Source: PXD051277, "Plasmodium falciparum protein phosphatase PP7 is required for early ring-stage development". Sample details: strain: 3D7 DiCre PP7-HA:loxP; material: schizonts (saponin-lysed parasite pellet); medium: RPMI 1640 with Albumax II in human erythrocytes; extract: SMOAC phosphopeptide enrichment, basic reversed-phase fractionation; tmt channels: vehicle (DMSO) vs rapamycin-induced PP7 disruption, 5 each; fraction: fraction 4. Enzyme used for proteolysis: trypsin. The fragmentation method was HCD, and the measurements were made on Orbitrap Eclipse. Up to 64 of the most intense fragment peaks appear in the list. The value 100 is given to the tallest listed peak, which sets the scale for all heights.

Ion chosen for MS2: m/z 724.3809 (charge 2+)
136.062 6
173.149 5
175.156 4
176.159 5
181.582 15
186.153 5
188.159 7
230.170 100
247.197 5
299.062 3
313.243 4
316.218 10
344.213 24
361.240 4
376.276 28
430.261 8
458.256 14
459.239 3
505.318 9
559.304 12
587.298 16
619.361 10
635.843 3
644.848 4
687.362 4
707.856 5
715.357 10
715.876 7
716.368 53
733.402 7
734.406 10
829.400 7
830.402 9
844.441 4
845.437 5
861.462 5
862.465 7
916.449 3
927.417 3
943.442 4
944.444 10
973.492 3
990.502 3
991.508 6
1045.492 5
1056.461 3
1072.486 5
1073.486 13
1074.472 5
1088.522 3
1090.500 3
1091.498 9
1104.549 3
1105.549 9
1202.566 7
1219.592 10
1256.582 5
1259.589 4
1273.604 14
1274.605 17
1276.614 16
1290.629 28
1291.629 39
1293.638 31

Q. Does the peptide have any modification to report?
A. Yes. The peptide carries the following: a TMT 6/10/11-plex tag on the N-terminus and a TMT 6/10/11-plex tag on K8.

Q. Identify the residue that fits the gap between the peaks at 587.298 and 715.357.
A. Subtraction gives 128.059, which matches the residue mass of glutamine (Q) (128.059).

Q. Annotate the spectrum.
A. y1+ +K(+229.16) at 376.276 | y2+ +E at 505.318 | y3+ +N at 619.361 | y4+ +N at 733.402 | y5+ +Q at 861.462 | y6+ +E at 990.502 | y7+ +N at 1104.549 | b1+ +(+229.16)-N at 344.213 | b2+ +N at 458.256 | b3+ +E at 587.298 | b4+ +Q at 715.357 | b5+ +N at 829.400 | b6+ +N at 943.442 | b7+ +E at 1072.486 | y5-NH3+ at 844.441 | a1+ at 316.218 | a2+ at 430.261 | a3+ at 559.304 | a4+ at 687.362 | intact tag at 230.170

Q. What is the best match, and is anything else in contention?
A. (+229.16)-NNEQNNEK(+229.16), 0.99

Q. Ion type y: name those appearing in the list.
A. y1, y2, y3, y4, y5, y6 and y7.

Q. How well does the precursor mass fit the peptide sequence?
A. +0.3 ppm, based on a calculated m/z of 724.3807.